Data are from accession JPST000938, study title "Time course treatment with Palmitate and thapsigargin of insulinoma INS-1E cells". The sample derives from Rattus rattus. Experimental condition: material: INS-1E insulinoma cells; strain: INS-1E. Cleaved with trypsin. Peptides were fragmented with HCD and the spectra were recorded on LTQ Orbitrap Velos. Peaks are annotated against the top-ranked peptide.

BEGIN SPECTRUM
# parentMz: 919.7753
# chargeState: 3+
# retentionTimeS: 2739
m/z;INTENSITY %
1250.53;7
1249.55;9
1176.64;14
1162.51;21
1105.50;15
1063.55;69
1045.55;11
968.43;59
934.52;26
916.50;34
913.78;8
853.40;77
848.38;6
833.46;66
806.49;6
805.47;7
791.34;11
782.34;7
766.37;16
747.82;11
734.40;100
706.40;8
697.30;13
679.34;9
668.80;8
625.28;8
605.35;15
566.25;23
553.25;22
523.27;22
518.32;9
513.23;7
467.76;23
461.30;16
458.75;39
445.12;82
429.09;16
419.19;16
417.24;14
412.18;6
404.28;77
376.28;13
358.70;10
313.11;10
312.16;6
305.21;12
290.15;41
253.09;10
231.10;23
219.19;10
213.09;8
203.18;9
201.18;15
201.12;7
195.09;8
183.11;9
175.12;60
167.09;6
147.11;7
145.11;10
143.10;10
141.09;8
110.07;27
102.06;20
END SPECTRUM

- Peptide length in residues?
  Its length is 24 residues.

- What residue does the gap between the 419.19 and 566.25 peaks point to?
  A gap of 147.06 fits phenylalanine (F), residue mass 147.07.

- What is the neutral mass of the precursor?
  From (m/z − 1.00728) × 3 we get 2756.304 Da.

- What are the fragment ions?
  175.12 [y1] | 290.15 [y2] | 419.19 [y3] | 566.25 [y4] | 679.34 [y5] | 766.37 [y6] | 853.40 [y7] | 968.43 [y8] | 1105.50 [y9] | 553.25 [y9^2] | 1162.51 [y10] | 1249.55 [y11] | 625.28 [y11^2] | 668.80 [y12^2] | 697.30 [y13^2] | 747.82 [y14^2] | 791.34 [y15^2] | 404.28 [b1] | 461.30 [b2] | 518.32 [b3] | 605.35 [b4] | 734.40 [b5] | 833.46 [b6] | 934.52 [b7] | 1063.55 [b8] | 1176.64 [b9] | 782.34 [y15-H2O^2] | 916.50 [b7-H2O] | 1045.55 [b8-H2O] | 376.28 [a1] | 706.40 [a5] | 805.47 [a6] | 913.78 [precursor-H2O^3] | 167.09 [int. GH-CO] | 183.11 [int. VT-H2O] | 195.09 [int. GH] | 201.12 [int. VT] | 213.09 [int. TE-H2O] | 231.10 [int. TE] | 253.09 [int. HD] | 102.06 [E immonium] | 110.07 [H immonium] | 305.21 [cleaved tag] | 1250.53 [y11 iso1]

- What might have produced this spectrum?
  [iTRAQ8plex]-VGGSEVTELSTGSSGHDSSLFEDR
Est. probability: 0.99

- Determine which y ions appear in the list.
  y1, y2, y3, y4, y5, y6, y7, y8, y9, y10, y11, y12, y13, y14 and y15.

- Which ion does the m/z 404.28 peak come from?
  Ion: b1. m/z: 404.28. Corresponds to the first residue (V), charge 1+.

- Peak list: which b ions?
  b1, b2, b3, b4, b5, b6, b7, b8 and b9.